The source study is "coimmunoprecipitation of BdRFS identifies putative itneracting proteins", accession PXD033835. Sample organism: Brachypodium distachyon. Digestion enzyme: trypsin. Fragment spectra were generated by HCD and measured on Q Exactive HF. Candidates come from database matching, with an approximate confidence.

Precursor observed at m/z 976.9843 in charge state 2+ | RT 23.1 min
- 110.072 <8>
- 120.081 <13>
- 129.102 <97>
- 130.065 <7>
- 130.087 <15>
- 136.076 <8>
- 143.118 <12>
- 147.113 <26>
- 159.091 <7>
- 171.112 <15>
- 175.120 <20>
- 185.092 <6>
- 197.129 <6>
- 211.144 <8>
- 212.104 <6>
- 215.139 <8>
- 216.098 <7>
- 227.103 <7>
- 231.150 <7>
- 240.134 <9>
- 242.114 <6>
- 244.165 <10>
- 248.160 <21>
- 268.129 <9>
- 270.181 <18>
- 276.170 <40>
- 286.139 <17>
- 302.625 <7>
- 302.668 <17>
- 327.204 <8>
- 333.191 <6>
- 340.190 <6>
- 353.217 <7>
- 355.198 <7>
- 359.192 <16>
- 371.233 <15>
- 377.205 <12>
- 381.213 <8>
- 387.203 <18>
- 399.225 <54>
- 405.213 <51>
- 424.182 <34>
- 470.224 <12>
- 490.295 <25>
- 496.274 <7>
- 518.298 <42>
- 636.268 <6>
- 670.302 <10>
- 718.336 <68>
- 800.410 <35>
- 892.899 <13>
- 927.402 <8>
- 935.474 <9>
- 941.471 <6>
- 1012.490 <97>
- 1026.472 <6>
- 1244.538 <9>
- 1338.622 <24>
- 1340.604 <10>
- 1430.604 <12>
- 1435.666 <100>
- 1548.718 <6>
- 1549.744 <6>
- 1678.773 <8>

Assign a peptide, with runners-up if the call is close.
{"FKELPPNDPDWYYIR": 0.99}

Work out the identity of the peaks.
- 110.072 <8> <n/a>
- 120.081 <13> <imm F>
- 129.102 <97> <n/a>
- 130.065 <7> <n/a>
- 130.087 <15> <n/a>
- 136.076 <8> <imm Y>
- 143.118 <12> <n/a>
- 147.113 <26> <n/a>
- 159.091 <7> <imm W>
- 171.112 <15> <n/a>
- 175.120 <20> <y1>
- 185.092 <6> <n/a>
- 197.129 <6> <n/a>
- 211.144 <8> <LP internal>
- 212.104 <6> <PN internal>
- 215.139 <8> <n/a>
- 216.098 <7> <n/a>
- 227.103 <7> <n/a>
- 231.150 <7> <n/a>
- 240.134 <9> <n/a>
- 242.114 <6> <n/a>
- 244.165 <10> <n/a>
- 248.160 <21> <n/a>
- 268.129 <9> <n/a>
- 270.181 <18> <n/a>
- 276.170 <40> <b2>
- 286.139 <17> <n/a>
- 302.625 <7> <n/a>
- 302.668 <17> <n/a>
- 327.204 <8> <n/a>
- 333.191 <6> <n/a>
- 340.190 <6> <ELP internal>
- 353.217 <7> <n/a>
- 355.198 <7> <n/a>
- 359.192 <16> <n/a>
- 371.233 <15> <n/a>
- 377.205 <12> <n/a>
- 381.213 <8> <n/a>
- 387.203 <18> <b3-H2O>
- 399.225 <54> <n/a>
- 405.213 <51> <b3>
- 424.182 <34> <PPND internal>
- 470.224 <12> <n/a>
- 490.295 <25> <n/a>
- 496.274 <7> <n/a>
- 518.298 <42> <b4>
- 636.268 <6> <n/a>
- 670.302 <10> <n/a>
- 718.336 <68> <y11^2>
- 800.410 <35> <y5>
- 892.899 <13> <n/a>
- 927.402 <8> <n/a>
- 935.474 <9> <n/a>
- 941.471 <6> <b8>
- 1012.490 <97> <y7>
- 1026.472 <6> <n/a>
- 1244.538 <9> <n/a>
- 1338.622 <24> <y10>
- 1340.604 <10> <n/a>
- 1430.604 <12> <n/a>
- 1435.666 <100> <y11>
- 1548.718 <6> <n/a>
- 1549.744 <6> <n/a>
- 1678.773 <8> <n/a>